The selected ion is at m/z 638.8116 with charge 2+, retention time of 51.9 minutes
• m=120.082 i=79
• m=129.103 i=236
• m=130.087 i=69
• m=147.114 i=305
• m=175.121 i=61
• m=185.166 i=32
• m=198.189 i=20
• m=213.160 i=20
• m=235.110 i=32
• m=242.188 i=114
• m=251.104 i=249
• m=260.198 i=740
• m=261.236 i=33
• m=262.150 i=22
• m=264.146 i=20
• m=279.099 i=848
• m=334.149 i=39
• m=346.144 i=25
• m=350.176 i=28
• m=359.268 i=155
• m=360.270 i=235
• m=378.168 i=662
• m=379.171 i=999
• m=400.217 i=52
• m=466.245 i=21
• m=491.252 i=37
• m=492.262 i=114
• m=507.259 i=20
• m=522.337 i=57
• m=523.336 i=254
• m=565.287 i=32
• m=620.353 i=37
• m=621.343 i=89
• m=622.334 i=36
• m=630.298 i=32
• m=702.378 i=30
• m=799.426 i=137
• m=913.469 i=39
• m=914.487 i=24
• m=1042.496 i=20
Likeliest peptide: FSENPHVYQR
Confidence: 0.90
Runners-up: n/a
Mods: none | Calculated monoisotopic mass: 1275.5996 Da | Precursor error: +7.1 ppm | Intensity explained: 8% | Bond coverage: 6 of 9 | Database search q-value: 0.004 | Protein: RNA/RNP complex-1-interacting phosphatase (DUSP11, O75319) | Order taken from the database: F1-S2, H6-V7, Y8-Q9
Ion assignments:
| m/z | ion |
|---|---|
| 120.082 | F immonium |
| 175.121 | y1 |
| 235.110 | b2 |
| 346.144 | b3-H2O |
| 400.217 | y6 2+ |
| 466.245 | y3 |
| 630.298 | prec-NH3 2+ |
| 702.378 | y5 |
| 799.426 | y6 |
| 913.469 | y7 |

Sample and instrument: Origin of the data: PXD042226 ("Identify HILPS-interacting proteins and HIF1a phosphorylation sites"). Sample source (organism): Homo sapiens. Conditions of this sample: material: RNA pull-down eluate; treatment: bait: biotinylated sense HILPS RNA. Digestion enzyme: trypsin. These are HCD spectra acquired on Q Exactive.